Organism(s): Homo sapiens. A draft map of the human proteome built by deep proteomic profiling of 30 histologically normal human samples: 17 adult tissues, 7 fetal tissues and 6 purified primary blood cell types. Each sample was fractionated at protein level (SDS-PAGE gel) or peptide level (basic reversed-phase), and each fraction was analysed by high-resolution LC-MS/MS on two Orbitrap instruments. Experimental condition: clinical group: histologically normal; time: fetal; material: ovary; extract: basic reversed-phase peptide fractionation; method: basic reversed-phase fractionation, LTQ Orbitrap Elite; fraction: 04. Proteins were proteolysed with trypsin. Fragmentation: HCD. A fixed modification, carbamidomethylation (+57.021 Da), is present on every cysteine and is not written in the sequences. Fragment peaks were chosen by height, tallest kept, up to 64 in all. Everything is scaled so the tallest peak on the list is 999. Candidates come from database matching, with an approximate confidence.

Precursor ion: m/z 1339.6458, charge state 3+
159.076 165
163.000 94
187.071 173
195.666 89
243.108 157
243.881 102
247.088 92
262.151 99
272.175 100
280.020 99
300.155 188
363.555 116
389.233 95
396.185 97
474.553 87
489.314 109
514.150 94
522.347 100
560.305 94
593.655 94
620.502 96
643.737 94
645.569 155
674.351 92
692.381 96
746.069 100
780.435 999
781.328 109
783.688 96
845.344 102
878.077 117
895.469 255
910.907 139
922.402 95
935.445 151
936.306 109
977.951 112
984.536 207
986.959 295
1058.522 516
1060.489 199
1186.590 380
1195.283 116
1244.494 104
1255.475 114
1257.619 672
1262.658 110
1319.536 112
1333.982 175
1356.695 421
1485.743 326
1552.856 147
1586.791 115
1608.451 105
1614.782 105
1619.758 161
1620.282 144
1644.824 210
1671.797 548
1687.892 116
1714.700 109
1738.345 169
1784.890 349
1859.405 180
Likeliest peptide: DAINQGMDEELERDEKVFLLGEEVAQYDGAYKVSR - very high, 99%
Molecular formula: C173H270N46O62S | Precursor error: +1.2 ppm | Share of listed intensity explained: 61% | Cleavages seen: 18 of 34 | Source protein: Pyruvate dehydrogenase E1 component subunit beta, mitochondrial (PDHB, P11177) | Species: Homo sapiens | Measured neutral mass: 4015.916 Da | Residues whose order the peaks leave open: D1-A2, N4-Q5, G6-D8, E9-V17, G29-Y31, K32-V33, S34-R35
Peak identities: a2 = 159.076; b2 = 187.071; NQ internal = 243.108; y2 = 262.151; b3 = 300.155; b4-H2O = 396.185; y4 = 489.314; y7 = 780.435; b8 = 845.344; y8 = 895.469; b17-H2O²⁺ = 977.951; b17²⁺ = 986.959; y9 = 1058.522; b18²⁺ = 1060.489; y10 = 1186.590; y11 = 1257.619; prec-NH3³⁺ = 1333.982; y12 = 1356.695; y13 = 1485.743; y27²⁺ = 1586.791; y14 = 1614.782; y15 = 1671.797; y30²⁺ = 1738.345; y16 = 1784.890; y32²⁺ = 1859.405